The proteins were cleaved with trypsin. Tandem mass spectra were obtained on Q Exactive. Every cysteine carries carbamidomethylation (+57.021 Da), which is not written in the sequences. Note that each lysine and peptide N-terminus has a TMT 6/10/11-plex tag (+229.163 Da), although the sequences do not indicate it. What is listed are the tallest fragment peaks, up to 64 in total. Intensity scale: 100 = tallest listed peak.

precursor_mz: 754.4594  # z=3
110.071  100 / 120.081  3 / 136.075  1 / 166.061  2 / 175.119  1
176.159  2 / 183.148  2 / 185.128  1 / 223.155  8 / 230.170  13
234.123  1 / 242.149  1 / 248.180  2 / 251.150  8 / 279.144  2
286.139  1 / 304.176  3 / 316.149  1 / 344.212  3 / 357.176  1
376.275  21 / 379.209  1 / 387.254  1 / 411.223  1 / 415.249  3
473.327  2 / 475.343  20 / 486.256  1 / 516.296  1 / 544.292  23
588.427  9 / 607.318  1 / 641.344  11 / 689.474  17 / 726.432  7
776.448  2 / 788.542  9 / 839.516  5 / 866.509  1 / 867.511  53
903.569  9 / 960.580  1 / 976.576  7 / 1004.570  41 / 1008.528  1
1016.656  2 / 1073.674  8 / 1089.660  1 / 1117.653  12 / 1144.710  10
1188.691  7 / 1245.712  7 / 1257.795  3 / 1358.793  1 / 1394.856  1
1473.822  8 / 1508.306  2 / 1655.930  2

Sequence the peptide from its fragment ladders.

Precursor m/z = 754.4594, charge = 3+, neutral mass = 2260.356 Da.

y series, read from the C-terminus, starting from water plus a proton (19.018):
y1 376.275: +357.257 = K(+229.16)
y2 475.343: +99.068 = V
y3 588.427: +113.084 = L/I
y4 689.474: +101.047 = T
y5 788.542: +99.068 = V
y6 903.569: +115.027 = D
y7 1016.656: +113.087 = L/I
y8 1073.674: +57.018 = G
y9 1144.710: +71.036 = A
y10 1257.795: +113.085 = L/I
y11 1394.856: +137.061 = H
Gap from the last y ion to MH+: 866.51 = an unassigned stretch

Here is the b series, read from the N-terminus and starting from a proton (1.007):
b1 344.212: +343.205 = N with the terminal +229.16
b2 415.249: +71.037 = A
b3 544.292: +129.043 = E
b4 641.344: +97.052 = P
b6 867.511: +226.167 = perhaps L/I + L/I
b7 1004.570: +137.059 = H
b8 1117.653: +113.083 = L/I
b9 1188.691: +71.038 = A
b10 1245.712: +57.021 = G
b11 1358.793: +113.081 = L/I
b12 1473.822: +115.029 = D

Reading, N- to C-terminus: NAEP<226.167>HLAGLDVTLVK (unresolved stretches are given as masses). Each L may be isoleucine.

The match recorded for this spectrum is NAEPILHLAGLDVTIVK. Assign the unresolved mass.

Gap 226.167 -> IL (226.168)
Its calculated mass is 2260.356 Da, and the precursor gives 2260.356.

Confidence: 0.99
Fragment annotation:
ion	m/z
H immonium	110.071
int LA	185.128
int LH-28	223.155
intact tag	230.170
int LAG	242.149
int LH	251.150
int GLD	286.139
int DVT	316.149
b1	344.212
int AGLD	357.176
y1	376.275
int HLAG	379.209
a2	387.254
int AEPI	411.223
b2	415.249
y2	475.343
a3	516.296
b3	544.292
y3	588.427
b4	641.344
y4	689.474
y5	788.542
a6	839.516
b6	867.511
y6	903.569
a7	976.576
b7	1004.570
y7	1016.656
y8	1073.674
a8	1089.660
b8	1117.653
y9	1144.710
b9	1188.691
b10	1245.712
y10	1257.795
b11	1358.793
y11	1394.856
b12	1473.822
b14-18	1655.930